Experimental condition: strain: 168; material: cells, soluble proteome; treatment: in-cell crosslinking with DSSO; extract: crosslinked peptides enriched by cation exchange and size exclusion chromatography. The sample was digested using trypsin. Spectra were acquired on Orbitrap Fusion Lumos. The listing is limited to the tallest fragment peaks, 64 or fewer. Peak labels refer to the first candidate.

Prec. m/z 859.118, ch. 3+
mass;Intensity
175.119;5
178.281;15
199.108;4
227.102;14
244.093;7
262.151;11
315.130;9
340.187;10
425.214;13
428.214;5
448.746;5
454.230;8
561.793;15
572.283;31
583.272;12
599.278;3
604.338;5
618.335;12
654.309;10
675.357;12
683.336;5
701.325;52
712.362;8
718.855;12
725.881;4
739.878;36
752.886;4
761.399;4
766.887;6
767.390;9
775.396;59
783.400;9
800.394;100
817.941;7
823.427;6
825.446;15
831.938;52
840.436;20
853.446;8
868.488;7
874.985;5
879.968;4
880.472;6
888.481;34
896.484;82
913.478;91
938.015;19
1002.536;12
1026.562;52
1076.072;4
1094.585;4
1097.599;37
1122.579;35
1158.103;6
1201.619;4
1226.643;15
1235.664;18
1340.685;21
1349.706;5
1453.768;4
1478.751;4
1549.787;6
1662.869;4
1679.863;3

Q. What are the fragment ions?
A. 800.394 y6+, 913.478 y7+, 896.484 b8+, 775.396 b14++, 701.325 y5+, 831.938 b15++, 1026.562 y8+, 1097.599 y9+, 739.878 b13++, 1122.579 b10+, 888.481 b16++, 572.283 y4+, 1340.685 y11+, 840.436 y14++, 938.015 b17++, 1235.664 b11+, 561.793 b10++, 1226.643 y10+, 825.446 b7+, 227.102 internal PE, 425.214 y3+, 618.335 b11++, 675.357 b12++, 1002.536 b18++, 583.272 internal PEINE, 262.151 y2+, 340.187 b3+, 654.309 internal PEINEA, 783.400 y13-NH3++, 767.390 b14-NH3++ 13C, 315.130 internal NEA, 712.362 b6+, 454.230 internal PEIN, 853.446 precursor-NH3+++, 868.488 a8+, 244.093 internal NE, 1549.787 b14+, 766.887 b14-NH3++, 823.427 b15-NH3++, 880.472 b16-NH3++ 13C, 428.214 internal INEA, 1349.706 b12+, 175.119 y1+, 448.746 b8++, 199.108 internal PE-CO, 1094.585 a10+, 1662.869 b15+, 1453.768 y12+, 1076.072 b19++, 879.968 b16-NH3++, 1478.751 b13+, 1679.863 y14+, 599.278 internal PERSE

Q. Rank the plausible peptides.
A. LPERSELAPEINEALIVEFYSR
ID confidence: high
Could also be: nothing close

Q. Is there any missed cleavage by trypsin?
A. Uncut after R4; total 1.

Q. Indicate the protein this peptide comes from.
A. Small ribosomal subunit protein uS4 (rpsD, P21466), residues 179 to 200.